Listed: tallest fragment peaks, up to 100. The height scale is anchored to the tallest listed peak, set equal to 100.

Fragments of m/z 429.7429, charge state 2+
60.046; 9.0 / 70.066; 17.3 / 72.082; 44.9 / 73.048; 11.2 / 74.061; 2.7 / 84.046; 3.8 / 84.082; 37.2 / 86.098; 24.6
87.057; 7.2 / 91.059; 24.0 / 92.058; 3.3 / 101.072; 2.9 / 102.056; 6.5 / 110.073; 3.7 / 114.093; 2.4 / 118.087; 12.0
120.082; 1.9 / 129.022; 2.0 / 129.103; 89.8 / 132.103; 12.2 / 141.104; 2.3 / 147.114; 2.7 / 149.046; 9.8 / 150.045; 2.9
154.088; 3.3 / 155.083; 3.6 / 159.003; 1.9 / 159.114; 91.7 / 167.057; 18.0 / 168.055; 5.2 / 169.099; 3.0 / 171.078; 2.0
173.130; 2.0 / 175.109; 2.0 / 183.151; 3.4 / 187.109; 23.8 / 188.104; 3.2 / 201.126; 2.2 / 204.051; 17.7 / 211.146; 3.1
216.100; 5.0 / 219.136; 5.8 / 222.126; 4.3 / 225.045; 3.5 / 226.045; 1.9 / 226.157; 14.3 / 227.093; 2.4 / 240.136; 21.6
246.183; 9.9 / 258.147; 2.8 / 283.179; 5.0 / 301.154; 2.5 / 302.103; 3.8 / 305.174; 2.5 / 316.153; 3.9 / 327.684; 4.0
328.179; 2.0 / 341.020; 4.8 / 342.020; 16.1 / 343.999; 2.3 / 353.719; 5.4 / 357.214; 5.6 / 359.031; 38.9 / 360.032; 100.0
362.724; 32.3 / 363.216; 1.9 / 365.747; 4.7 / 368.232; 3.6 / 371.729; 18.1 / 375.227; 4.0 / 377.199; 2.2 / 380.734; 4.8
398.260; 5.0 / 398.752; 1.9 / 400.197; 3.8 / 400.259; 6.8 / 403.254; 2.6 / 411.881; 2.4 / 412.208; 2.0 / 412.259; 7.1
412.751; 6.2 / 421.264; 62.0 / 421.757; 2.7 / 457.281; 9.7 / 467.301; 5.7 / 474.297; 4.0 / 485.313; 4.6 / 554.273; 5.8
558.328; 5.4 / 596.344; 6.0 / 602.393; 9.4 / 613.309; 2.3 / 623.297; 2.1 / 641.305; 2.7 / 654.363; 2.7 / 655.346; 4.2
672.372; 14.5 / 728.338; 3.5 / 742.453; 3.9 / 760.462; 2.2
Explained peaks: y1 at 118.087; y2 at 175.109; y4 at 400.259; y5 at 457.281; y6 at 558.328; y7 at 672.372; b2 at 187.109; b3 at 301.154; y7-18 at 654.363; y7-17 at 655.346; y7-18^2 at 327.684; y7-17^2 at 328.179; b2-18 at 169.099; a1 at 60.046; a2 at 159.114; int(GPK) at 283.179; imm(P) at 70.066; imm(V) at 72.082; imm(T) at 74.061; imm(K-17) at 84.082; imm(N) at 87.057
Peptide call: SVNTGPKGV (prob. 99%)
Modifications: none
Calculated monoisotopic mass: 857.4607 Da
Mass error: +12.3 ppm
Share of listed intensity explained: 29%
Backbone bonds with an ion: 6 of 8
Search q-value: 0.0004
Protein match: Phosducin-like protein (PDCL, Q13371)
Location: 54-62
Organism: Homo sapiens
Residues the ladder does not order: S1-V2, P6-K7
Another precursor seems to contribute: REGGPGSSL (2+, m/z 430.22): y1 at 132.103; y2 at 219.136; b4 at 400.197; b6 at 554.273; b7 at 641.305; b8 at 728.338

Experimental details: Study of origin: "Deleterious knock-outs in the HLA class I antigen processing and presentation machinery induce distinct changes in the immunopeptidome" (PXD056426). Sample species: Homo sapiens. The sample: strain: HAP1; material: cultured cells; extract: HLA class I immunopeptides (W6/32 immunoprecipitation). Peptides analyzed as is, no protease digest. Setup: Q Exactive HF, HCD.